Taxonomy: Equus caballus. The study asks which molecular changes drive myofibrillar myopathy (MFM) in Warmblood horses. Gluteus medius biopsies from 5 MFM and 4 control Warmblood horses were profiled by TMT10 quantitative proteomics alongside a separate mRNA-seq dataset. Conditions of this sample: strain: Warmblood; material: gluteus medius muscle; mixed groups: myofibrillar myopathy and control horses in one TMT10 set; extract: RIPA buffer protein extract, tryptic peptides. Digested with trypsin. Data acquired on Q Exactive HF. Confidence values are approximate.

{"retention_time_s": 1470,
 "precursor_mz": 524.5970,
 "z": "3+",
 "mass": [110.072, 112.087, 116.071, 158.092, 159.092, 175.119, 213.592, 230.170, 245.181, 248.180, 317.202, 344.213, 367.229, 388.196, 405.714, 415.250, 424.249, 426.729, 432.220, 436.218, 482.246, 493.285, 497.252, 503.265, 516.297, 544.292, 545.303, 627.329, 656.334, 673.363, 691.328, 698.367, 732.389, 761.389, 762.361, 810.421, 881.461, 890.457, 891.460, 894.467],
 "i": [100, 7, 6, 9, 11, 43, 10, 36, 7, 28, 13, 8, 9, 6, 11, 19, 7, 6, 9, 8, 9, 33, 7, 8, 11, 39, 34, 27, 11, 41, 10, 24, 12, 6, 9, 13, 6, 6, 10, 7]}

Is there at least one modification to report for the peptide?
Yes, it carries a TMT 6/10/11-plex tag on the N-terminus and oxidation on M4.

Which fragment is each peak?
[(175.119, "y_1"), (432.220, "y_3"), (545.303, "y_4"), (673.363, "y_5"), (810.421, "y_6"), (405.714, "y_6 2+"), (881.461, "y_7"), (344.213, "b_1"), (415.250, "b_2"), (544.292, "b_3"), (691.328, "b_4"), (762.361, "b_5"), (158.092, "y_1-NH3"), (656.334, "y_5-NH3"), (627.329, "b_4-CH4SO"), (698.367, "b_5-CH4SO"), (516.297, "a_3"), (503.265, "prec-CH4SO 3+"), (110.072, "imm. H"), (112.087, "imm. R-NH3"), (230.170, "tag ion")]

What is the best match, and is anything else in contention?
1. [TMT6plex]-NAEM[Oxidation]AHQLQER (firm)

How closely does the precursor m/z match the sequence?
Theoretical m/z 524.5981; mass error -2.1 ppm.

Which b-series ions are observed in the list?
b1, b2, b3, b4 and b5.

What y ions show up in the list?
y1, y3, y4, y5, y6 and y7.